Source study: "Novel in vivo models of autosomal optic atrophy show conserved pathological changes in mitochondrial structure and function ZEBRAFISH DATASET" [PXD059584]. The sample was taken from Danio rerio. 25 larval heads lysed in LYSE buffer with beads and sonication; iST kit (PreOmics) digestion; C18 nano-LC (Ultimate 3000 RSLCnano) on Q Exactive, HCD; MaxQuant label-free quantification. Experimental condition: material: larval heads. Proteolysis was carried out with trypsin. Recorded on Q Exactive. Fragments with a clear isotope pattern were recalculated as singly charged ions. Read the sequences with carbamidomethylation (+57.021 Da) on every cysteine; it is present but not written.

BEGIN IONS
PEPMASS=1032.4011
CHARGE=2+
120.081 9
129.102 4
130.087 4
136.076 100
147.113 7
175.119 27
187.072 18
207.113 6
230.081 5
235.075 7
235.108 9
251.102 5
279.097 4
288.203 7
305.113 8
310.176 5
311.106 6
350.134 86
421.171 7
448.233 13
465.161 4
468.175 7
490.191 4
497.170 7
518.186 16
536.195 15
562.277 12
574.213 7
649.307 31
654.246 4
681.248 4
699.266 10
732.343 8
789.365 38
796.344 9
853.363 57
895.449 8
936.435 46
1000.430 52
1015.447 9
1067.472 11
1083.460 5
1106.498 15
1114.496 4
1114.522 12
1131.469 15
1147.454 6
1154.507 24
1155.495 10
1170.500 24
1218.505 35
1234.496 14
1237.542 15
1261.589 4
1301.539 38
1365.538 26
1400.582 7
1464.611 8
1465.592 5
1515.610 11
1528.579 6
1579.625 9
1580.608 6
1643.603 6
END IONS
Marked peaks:
m/z 175.12: y1 +R
m/z 288.20: y2 +I
m/z 448.23: y3 +C
m/z 562.28: y4 +N
m/z 649.31: y5 +S
m/z 796.34: y6 +M[Oxidation]
m/z 853.36: y7 +G
m/z 1000.43: y8 +F
m/z 1131.47: y9 +M
m/z 1218.51: y10 +S
m/z 1365.54: y11 +M[Oxidation]
m/z 187.07: b2 +GE
m/z 350.13: b3 +Y
m/z 421.17: b4 +A
m/z 536.20: b5 +D
m/z 699.27: b6 +Y
m/z 732.34: y6-CH4SO
m/z 789.37: y7-CH4SO
m/z 936.44: y8-CH4SO
m/z 1067.47: y9-CH4SO
m/z 1154.51: y10-CH4SO
m/z 1301.54: y11-CH4SO
m/z 1464.61: y12-CH4SO
m/z 1579.63: y13-CH4SO
m/z 518.19: b5-H2O
m/z 681.25: b6-H2O
m/z 207.11: int(YA-CO)
m/z 235.08: int(M[Oxidation]S)
m/z 235.11: int(YA)
m/z 251.10: int(DY-CO)
m/z 279.10: int(DY)
m/z 311.11: int(YM[Oxidation])
m/z 497.17: int(ADYM[Oxidation])
m/z 120.08: imm(F)
m/z 136.08: imm(Y)
Putative IDs:
- GEYADYM[Oxidation]SMFGM[Oxidation]SNCIR: probable
- GEYADYMSM[Oxidation]FGM[Oxidation]SNCIR: unlikely
The peaks do not settle the modification site.
Modifications: oxidation on M7 and oxidation on M12
Theoretical neutral mass: 2062.7893 Da
Precursor mass error: -0.8 ppm
Bond coverage: 15 of 16
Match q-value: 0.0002
Order not shown by the fragments: G1-E2